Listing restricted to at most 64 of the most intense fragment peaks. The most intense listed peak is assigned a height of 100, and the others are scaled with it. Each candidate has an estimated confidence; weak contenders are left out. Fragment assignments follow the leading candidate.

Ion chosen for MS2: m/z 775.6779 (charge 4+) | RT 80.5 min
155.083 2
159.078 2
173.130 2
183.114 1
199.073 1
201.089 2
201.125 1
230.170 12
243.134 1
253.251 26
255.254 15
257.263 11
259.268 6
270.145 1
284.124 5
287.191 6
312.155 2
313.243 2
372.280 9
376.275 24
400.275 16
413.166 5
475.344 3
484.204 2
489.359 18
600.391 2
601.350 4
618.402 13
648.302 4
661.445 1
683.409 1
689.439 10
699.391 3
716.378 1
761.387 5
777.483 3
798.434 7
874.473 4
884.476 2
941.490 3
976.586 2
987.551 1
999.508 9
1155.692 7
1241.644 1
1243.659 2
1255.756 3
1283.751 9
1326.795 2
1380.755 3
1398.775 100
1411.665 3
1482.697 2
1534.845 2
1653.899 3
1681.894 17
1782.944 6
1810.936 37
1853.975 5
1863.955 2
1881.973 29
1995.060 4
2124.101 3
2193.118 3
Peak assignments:
155.08,internal PG
159.08,internal SA
173.13,internal SL-CO
183.11,internal SL-H2O
201.09,internal EA
201.13,internal SL
230.17,cleaved tag
243.13,internal IE
284.12,internal PGE
287.19,b1
372.28,a2
376.28,y1
400.28,b2
413.17,internal PGEE
484.20,internal PGEEA
489.36,y2
600.39,y3-H2O
601.35,y9-NH3²⁺
618.40,y3
683.41,b4
689.44,y4
716.38,internal DK[TMT6plex]QD
798.43,b5
941.49,b13²⁺
976.59,y7
999.51,internal PWDK[TMT6plex]QD
1155.69,b6
1241.64,b19²⁺
1255.76,a7
1283.75,b7
1380.76,b8-H2O
1398.78,b8
1534.85,b10-H2O
1653.90,a11
1681.89,b11
1782.94,a12
1810.94,b12
1853.98,a13
1863.96,b13-H2O
1881.97,b13
1995.06,b14
2124.10,b15
2193.12,b16-H2O
Peptide matches:
* [TMT6plex]-GIPWDK[TMT6plex]QDPGEEAIESLSAELK[TMT6plex] [99%]
Mods: a TMT 6/10/11-plex tag on the N-terminus, a TMT 6/10/11-plex tag on K6 and a TMT 6/10/11-plex tag on K22 | Chemical formula: C130[13C]12H226N29[15N]3O44 | Monoisotopic mass: 3098.6744 Da | Intensity explained: 80% | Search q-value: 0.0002 | Stretches of unproven order: P3-W4, P9-E11, S16-S18

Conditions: Sample origin: Lathyrus oleraceus subsp. oleraceus. Experimental condition: material: seed protein isolate. The digestion used trypsin. Acquisition was done on Q Exactive.